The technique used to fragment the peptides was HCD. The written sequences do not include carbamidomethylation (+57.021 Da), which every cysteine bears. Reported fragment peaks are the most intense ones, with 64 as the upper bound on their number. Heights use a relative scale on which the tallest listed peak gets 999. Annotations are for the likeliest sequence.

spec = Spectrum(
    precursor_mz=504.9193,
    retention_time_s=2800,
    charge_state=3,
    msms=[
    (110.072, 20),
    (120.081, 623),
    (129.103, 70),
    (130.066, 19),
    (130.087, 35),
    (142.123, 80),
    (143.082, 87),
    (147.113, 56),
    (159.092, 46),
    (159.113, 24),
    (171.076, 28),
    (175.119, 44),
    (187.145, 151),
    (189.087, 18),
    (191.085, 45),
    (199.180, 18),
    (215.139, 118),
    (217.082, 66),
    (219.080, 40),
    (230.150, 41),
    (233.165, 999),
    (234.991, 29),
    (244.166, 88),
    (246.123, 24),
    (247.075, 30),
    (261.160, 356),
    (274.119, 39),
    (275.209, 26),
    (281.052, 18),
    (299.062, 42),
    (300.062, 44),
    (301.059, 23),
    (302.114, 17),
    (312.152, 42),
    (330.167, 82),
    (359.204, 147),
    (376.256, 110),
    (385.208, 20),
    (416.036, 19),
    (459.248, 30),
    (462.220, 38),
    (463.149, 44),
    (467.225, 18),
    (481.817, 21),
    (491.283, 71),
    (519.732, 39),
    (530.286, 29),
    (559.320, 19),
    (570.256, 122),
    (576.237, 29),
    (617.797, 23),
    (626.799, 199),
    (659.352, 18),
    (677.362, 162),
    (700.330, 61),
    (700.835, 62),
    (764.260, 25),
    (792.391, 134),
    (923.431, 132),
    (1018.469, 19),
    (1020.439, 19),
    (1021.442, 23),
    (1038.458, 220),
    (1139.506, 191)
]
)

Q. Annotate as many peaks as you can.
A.
233.165,a2
120.081,imm(F)
261.160,b2
1038.458,y8
626.799,y10²⁺
1139.506,y9
677.362,y5
187.145,internal-IT-CO
792.391,y6
923.431,y7
570.256,y9²⁺
215.139,internal-IT
376.256,y3
330.167,internal-ITD
491.283,y4
129.103,y1-H2O
217.082,internal-TD
700.835,y11²⁺ isotope
700.330,y11²⁺
147.113,y1
159.092,imm(W)
463.149,internal-TDMD
230.150,internal-TK
219.080,internal-DM-CO
274.119,internal-DW-CO
519.732,y8²⁺
462.220,y7²⁺
130.087,y1-NH3
247.075,internal-DM
275.209,y2
617.797,y10-H2O²⁺
1021.442,y8-H2O isotope
1020.439,y8-H2O
189.087,internal-TD-CO
467.225,y11³⁺
659.352,y5-H2O
302.114,internal-DW

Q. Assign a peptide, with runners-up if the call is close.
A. LFITDMDWDTKK
Probability: 0.99
Other possibilities: none close